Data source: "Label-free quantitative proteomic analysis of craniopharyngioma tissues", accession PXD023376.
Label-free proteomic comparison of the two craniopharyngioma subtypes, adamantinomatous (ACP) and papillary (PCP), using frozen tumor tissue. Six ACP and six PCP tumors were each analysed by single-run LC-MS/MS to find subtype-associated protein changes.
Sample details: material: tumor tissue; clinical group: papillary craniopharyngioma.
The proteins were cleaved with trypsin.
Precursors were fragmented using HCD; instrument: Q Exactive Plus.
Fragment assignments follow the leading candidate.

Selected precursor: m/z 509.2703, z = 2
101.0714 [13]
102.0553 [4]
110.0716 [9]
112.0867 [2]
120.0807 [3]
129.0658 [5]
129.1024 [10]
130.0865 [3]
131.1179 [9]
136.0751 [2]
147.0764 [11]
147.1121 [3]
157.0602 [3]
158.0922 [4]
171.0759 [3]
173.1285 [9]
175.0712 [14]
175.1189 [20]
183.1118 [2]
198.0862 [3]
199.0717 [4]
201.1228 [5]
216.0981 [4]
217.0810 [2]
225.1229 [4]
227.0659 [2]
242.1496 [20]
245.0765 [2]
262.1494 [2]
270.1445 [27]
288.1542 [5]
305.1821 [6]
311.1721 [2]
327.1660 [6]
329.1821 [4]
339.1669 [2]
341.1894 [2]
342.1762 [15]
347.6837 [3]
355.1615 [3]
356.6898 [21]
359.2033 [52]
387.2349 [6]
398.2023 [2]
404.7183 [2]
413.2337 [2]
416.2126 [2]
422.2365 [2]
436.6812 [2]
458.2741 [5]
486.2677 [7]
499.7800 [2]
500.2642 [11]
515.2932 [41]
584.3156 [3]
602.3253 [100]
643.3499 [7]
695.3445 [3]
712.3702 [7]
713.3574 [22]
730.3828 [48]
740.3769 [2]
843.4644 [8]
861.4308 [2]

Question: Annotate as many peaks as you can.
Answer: y1 +R at 175.1189, y2 +S at 262.1494, y3 +P at 359.2033, y4 +V at 458.2741, y5 +G at 515.2932, y6 +S at 602.3253, y7 +Q at 730.3828, y8 +L at 843.4644, y8 2+ at 422.2365, b2 +SS at 175.0712, b3 +L at 288.1542, b4 +Q at 416.2126, y1-NH3 at 158.0922, y3-H2O at 341.1894, y3-NH3 at 342.1762, y6-H2O at 584.3156, y7-H2O at 712.3702, y7-NH3 at 713.3574, y7-H2O 2+ at 356.6898, y8-H2O 2+ at 413.2337, b2-H2O at 157.0602, b3-H2O at 270.1445, b4-H2O at 398.2023, a2 at 147.0764, prec-H2O 2+ at 500.2642, internal-SL-CO at 173.1285, internal-SL-H2O at 183.1118, internal-QS-H2O at 198.0862, internal-SL at 201.1228, internal-QS at 216.0981, internal-LQ at 242.1496, internal-SLQ-H2O at 311.1721, internal-SLQ at 329.1821, imm Q at 101.0714, imm R-NH3 at 112.0867

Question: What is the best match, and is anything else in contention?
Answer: SSLQSGVPSR
Assignment confidence: 99%

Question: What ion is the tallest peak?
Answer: The ion y6 accounts for m/z 602.3253: the last 6 residues (SGVPSR), charge 1+.

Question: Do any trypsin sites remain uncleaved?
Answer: No site was missed.

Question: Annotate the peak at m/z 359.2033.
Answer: The ion y3 accounts for m/z 359.2033: the last 3 residues (PSR), charge 1+.

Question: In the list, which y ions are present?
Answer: y1, y2, y3, y4, y5, y6, y7 and y8.